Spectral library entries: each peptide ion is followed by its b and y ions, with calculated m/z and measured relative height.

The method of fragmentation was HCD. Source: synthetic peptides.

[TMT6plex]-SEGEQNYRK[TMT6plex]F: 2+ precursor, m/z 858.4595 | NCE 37
(317.202,45) b1
(446.245,62) b2
(503.266,21) b3
(523.344,51) y2
(542.809,23) y6^2+
(632.309,59) b4
(635.841,81) y8^2+
(760.367,33) b5
(775.920,100) b9^2+
(842.509,30) y4
(874.410,48) b6
(956.552,26) y5
(1084.610,65) y6
(1193.575,66) b8
(1270.674,97) y8
(1399.717,46) y9

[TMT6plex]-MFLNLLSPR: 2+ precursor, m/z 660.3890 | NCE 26
(175.119,19) y1
(272.172,43) y2
(359.204,42) y3
(361.211,99) b1
(472.288,16) y4
(508.279,39) b2
(585.372,14) y5
(621.363,39) b3
(699.415,28) y6
(735.406,42) b4
(812.499,35) y7
(848.490,61) b5
(959.567,92) y8
(961.574,91) b6
(1048.606,100) b7

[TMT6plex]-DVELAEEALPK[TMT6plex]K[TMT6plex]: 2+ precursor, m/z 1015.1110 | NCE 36
(345.197,32) b1
(376.276,23) y1
(444.266,12) b2
(573.308,56) b3
(686.392,26) b4
(733.534,6) y2
(757.429,24) b5
(830.586,100) y3
(843.016,8) y11^2+
(943.670,22) y4
(1086.552,47) b8
(1143.750,8) y6
(1199.636,19) b9
(1272.793,15) y7
(1343.830,16) y8
(1456.914,8) y9

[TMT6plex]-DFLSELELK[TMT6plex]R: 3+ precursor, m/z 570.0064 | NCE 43
(175.119,94) y1
(266.692,4) y2^2+
(323.234,31) y3^2+
(345.197,100) b1
(444.297,28) y5^2+
(492.266,99) b2
(508.819,4) y6^2+
(532.377,7) y2
(552.335,9) y7^2+
(605.350,59) b3
(608.877,8) y8^2+
(645.461,10) y3
(682.411,27) y9^2+
(692.382,58) b4
(767.450,16) b9^2+
(774.503,11) y4
(821.424,86) b5
(887.588,15) y5
(934.508,25) b6
(1016.630,9) y6
(1063.551,30) b7
(1103.662,27) y7
(1176.635,6) b8
(1216.746,7) y8

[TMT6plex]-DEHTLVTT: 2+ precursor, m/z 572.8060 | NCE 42
(120.066,4) y1
(221.113,6) y2
(345.197,30) b1
(356.677,100) b4^2+
(413.219,6) b5^2+
(474.240,54) b2
(611.299,30) b3
(712.346,12) b4
(825.430,3) b5

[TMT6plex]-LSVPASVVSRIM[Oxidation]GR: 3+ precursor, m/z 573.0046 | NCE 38
(175.119,21) y1
(232.140,8) y2
(343.254,21) b1
(430.286,29) b2
(492.260,8) y4
(529.355,100) b3
(594.830,12) y11^2+
(613.377,17) b10^2+
(644.364,4) y12^2+
(669.919,4) b11^2+
(687.880,8) y13^2+
(697.445,25) b5
(743.437,4) b12^2+
(771.947,4) b13^2+
(784.477,33) b6
(883.545,17) b7

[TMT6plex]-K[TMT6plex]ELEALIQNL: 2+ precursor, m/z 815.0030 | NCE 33
(132.102,3) y1
(246.145,6) y2
(374.203,11) y3
(487.287,3) y4
(515.321,39) b5^2+
(571.863,100) b6^2+
(587.428,3) b1
(628.405,68) b7^2+
(692.434,61) b8^2+
(716.471,4) b2
(749.456,25) b9^2+
(829.555,3) b3
(958.597,6) b4
(1029.635,12) b5
(1142.719,24) b6
(1255.803,19) b7
(1383.861,3) b8

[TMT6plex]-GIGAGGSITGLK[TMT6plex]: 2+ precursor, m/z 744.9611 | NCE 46
(287.192,100) b1
(376.276,49) y1
(400.276,35) b2
(457.297,45) b3
(489.360,10) y2
(528.334,22) b4
(546.381,24) y3
(585.356,21) b5
(642.377,32) b6
(647.429,18) y4
(729.409,45) b7
(760.513,4) y5
(842.493,9) b8
(847.545,2) y6
(943.541,8) b9
(961.588,3) y8
(1000.562,8) b10
(1089.646,3) y10

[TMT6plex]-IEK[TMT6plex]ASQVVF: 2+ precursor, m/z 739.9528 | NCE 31
(166.086,1) y1
(265.155,2) y2
(343.254,4) b1
(450.800,4) b4^2+
(472.297,3) b2
(494.316,9) b5^2+
(558.345,76) b6^2+
(607.879,100) b7^2+
(657.413,76) b8^2+
(829.555,1) b3
(900.592,1) b4
(987.624,2) b5
(1007.609,2) y7
(1115.682,3) b6
(1136.651,4) y8
(1214.751,2) b7

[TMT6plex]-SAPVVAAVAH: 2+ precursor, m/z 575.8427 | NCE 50
(156.077,100) y1
(227.114,18) y2
(317.202,31) b1
(388.239,62) b2
(485.292,13) b3
(584.361,86) b4
(683.429,34) b5
(754.466,16) b6
(825.503,3) b7

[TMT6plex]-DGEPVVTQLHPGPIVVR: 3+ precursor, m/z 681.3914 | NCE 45
(175.119,47) y1
(274.187,5) y2
(292.200,2) y5^2+
(345.197,35) b1
(373.256,5) y3
(402.219,14) b2
(486.340,2) y4
(531.261,100) b3
(583.393,6) y5
(628.314,31) b4
(640.414,12) y6
(653.354,1) b10^2+
(727.382,56) b5
(737.467,50) y7
(826.451,14) b6
(874.526,5) y8
(927.498,4) b7
(987.610,2) y9
(1055.557,4) b8
(1216.716,2) y11

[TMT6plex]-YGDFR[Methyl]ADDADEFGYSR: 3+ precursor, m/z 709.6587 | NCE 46
(175.119,59) y1
(262.151,10) y2
(393.234,21) b1
(425.214,3) y3
(437.190,2) y7^2+
(441.737,5) b5^2+
(450.255,17) b2
(482.236,14) y4
(534.769,7) b7^2+
(565.282,100) b3
(592.283,11) b8^2+
(627.801,2) b9^2+
(629.304,12) y5
(685.315,15) b10^2+
(712.350,9) b4
(749.836,4) b11^2+
(758.347,14) y6
(781.847,2) y13^2+
(873.374,4) y7
(944.411,7) y8
(1059.438,3) y9
(1174.465,2) y10
(1245.502,4) y11

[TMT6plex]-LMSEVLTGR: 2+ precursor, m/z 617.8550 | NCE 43
(175.119,52) y1
(232.140,14) y2
(333.188,12) y3
(343.254,45) b1
(446.272,11) y4
(474.295,22) b2
(545.341,31) y5
(561.327,19) b3
(674.383,5) y6
(690.369,100) b4
(761.415,24) y7
(789.438,46) b5
(892.456,28) y8
(902.522,10) b6
(1003.570,1) b7

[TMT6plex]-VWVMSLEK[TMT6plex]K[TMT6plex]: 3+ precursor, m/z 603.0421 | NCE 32
(329.239,46) b1
(367.270,23) y2^2+
(376.276,10) y1
(431.792,6) y3^2+
(488.334,8) y4^2+
(515.318,15) b2
(531.850,15) y5^2+
(614.386,16) b3
(646.904,31) y7^2+
(716.425,11) b8^2+
(733.534,3) y2
(739.944,100) y8^2+
(745.427,7) b4
(832.459,6) b5
(862.576,4) y3
(945.543,4) b6
(975.660,3) y4
(1062.692,7) y5
(1193.733,5) y6